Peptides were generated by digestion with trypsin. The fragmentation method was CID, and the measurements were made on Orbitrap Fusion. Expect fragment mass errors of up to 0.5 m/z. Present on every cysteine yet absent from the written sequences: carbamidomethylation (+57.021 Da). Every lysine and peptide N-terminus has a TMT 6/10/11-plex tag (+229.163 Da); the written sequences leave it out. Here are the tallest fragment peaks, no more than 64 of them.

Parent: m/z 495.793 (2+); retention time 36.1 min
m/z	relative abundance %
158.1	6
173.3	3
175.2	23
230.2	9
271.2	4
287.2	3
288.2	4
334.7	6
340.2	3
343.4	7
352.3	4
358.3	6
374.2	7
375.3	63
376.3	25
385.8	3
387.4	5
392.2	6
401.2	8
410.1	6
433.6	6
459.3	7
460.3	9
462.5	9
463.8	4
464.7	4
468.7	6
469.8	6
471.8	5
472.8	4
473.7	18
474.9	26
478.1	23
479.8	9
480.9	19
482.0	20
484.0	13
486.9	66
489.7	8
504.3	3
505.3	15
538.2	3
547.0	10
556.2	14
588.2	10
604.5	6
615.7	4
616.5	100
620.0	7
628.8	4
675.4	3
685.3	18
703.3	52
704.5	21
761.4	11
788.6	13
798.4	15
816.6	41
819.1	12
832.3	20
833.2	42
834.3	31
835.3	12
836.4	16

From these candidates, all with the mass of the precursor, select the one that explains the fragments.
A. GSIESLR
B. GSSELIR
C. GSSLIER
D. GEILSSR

Candidate A: GSIESLR. Per candidate, the matched b and y ions number 11 for A, 9 for B, 6 for C and 7 for D.

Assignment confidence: 0.99
Ions assigned:
ion	m/z
y1-NH3	158.1
y1	175.2
y2-NH3	271.2
b1	287.2
y2	288.2
y3-NH3	358.3
b2	374.2
y3	375.3
a3	459.3
precursor-H2O^2+	486.9
y4	504.3
b4	616.5
a5	675.4
b5-H2O	685.3
b5	703.3
b6-H2O	798.4
b6	816.6